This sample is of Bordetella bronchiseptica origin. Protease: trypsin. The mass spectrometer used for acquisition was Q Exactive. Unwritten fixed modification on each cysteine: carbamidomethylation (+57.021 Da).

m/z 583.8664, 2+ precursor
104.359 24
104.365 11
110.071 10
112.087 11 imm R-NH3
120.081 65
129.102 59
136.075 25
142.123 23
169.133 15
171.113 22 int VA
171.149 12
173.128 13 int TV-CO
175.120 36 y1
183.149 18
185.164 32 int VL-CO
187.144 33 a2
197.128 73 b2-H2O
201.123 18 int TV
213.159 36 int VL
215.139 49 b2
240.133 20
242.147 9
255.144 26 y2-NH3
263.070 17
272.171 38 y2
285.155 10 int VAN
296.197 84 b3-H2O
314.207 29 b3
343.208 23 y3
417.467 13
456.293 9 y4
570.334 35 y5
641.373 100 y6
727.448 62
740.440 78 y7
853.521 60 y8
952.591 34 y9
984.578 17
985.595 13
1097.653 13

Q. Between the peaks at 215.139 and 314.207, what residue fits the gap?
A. The separation is 99.068, consistent with valine (V) at residue mass 99.068.

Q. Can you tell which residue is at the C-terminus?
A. R, that is, arginine.

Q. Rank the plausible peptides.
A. LTVLVANLAPR - 0.99